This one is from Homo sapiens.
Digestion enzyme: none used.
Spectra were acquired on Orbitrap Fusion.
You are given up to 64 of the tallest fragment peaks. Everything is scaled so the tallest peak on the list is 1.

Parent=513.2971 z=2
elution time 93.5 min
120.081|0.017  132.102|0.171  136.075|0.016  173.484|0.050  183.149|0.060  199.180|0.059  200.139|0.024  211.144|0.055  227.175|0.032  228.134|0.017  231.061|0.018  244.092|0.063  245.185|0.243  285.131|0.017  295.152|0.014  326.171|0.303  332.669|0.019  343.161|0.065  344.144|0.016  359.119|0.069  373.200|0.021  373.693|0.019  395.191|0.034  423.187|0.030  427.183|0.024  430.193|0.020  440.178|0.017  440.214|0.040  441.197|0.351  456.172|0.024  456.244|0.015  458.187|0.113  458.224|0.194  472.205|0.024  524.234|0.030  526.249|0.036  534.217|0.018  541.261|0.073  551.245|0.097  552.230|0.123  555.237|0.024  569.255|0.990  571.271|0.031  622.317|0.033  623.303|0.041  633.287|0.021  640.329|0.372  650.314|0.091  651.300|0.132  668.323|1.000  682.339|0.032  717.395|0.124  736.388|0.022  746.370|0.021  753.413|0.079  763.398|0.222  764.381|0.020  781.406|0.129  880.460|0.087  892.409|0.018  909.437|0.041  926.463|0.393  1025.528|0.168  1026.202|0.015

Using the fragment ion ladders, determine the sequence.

For precursor m/z 513.2971 and charge 2+: neutral mass 1024.580 Da.

Reading from the N-terminal end, the b series starts at a proton (1.007):
b2 211.144: +210.137 = a gap that may be L/I + P (this step gives no order)
b3 326.171: +115.027 = D
b4 441.197: +115.026 = D
b5 569.255: +128.058 = Q
b6 668.323: +99.068 = V
b7 781.406: +113.083 = L/I
Interval from the last b ion to the full peptide (MH+ less H2O): 226.17 = possibly L/I + L/I

The steps fix <gap 210.137>DDQVL<gap 226.17>, where a mass stands for residues that they leave open. Mass does not tell L from I, so L stands for either.

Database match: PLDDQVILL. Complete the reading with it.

210.137: PL, 210.137 by calculation
226.17: LL, 226.168 by calculation
Whole peptide: calculated 1024.580 Da, measured 1024.580.

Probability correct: 0.99
Labelled peaks: 132.102: y1+; 245.185: y2+; 211.144: b2+; 326.171: b3+; 441.197: b4+; 569.255: b5+; 668.323: b6+; 781.406: b7+; 227.175: y2-H2O+; 423.187: b4-H2O+; 551.245: b5-H2O+; 552.230: b5-NH3+; 650.314: b6-H2O+; 651.300: b6-NH3+; 763.398: b7-H2O+; 764.381: b7-NH3+; 183.149: a2+; 541.261: a5+; 640.329: a6+; 753.413: a7+; 200.139: internal-QV-CO; 228.134: internal-QV; 231.061: internal-DD; 244.092: internal-DQ; 343.161: internal-DQV; 344.144: internal-LDD; 359.119: internal-DDQ; 456.244: internal-DQVI; 458.187: internal-DDQV; 472.205: internal-LDDQ